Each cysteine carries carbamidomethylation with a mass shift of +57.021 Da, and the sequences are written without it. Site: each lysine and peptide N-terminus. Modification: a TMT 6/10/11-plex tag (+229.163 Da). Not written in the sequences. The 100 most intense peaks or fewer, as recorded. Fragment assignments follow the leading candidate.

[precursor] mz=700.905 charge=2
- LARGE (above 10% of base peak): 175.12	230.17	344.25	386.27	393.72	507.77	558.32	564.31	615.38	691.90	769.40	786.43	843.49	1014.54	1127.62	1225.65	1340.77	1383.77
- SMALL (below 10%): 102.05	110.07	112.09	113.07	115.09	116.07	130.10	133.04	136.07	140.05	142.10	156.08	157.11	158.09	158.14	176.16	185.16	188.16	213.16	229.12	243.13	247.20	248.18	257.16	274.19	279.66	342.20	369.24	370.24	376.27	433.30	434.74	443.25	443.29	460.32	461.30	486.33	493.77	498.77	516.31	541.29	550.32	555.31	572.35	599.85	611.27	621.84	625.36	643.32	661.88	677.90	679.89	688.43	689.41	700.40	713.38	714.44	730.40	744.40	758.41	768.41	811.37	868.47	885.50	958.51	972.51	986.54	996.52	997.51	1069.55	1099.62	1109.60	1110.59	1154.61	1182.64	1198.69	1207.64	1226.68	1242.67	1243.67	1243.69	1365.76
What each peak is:
102.05 E immonium
112.09 R-NH3 immonium
157.11 y1-H2O
158.09 y1-NH3
175.12 y1
185.16 internal LV-CO
213.16 internal LV
229.12 internal DL
230.17 cleaved tag
243.13 internal EL
257.16 y2-NH3
274.19 y2
342.20 internal VEL
370.24 y3-NH3
386.27 b1
393.72 b5 2+
434.74 b6-NH3 2+
443.25 b6 2+
443.29 b2
498.77 b7-H2O 2+
507.77 b7 2+
516.31 y4
541.29 b3-NH3
555.31 b8-H2O 2+
558.32 b3
564.31 b8 2+
615.38 y5
691.90 precursor-H2O 2+
713.38 y6-NH3
730.40 y6
768.41 b5-H2O
769.40 b5-NH3
786.43 b5
843.49 y7
868.47 b6-NH3
885.50 b6
958.51 y8
986.54 a7
996.52 b7-H2O
997.51 b7-NH3
1014.54 b7
1099.62 a8
1109.60 b8-H2O
1110.59 b8-NH3
1127.62 b8
1198.69 a9
1226.68 b9
ID: RGDLDVELVR 99%
Mods: only the fixed ones | Molecular formula: C57[13C]4H106N17[15N]O19 | Explained intensity: 62% | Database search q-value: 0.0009 | From protein: Uncharacterized protein (NEMVEDRAFT_v1g243450, A7S7W7) | Position in protein: 250-259 | Taxon: Nematostella vectensis | Order taken from the database: none

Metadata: Sample origin: Nematostella vectensis. Sample details: material: decellularized mesoglea (extracellular matrix). The digesting enzyme was trypsin. Instrument: Q Exactive.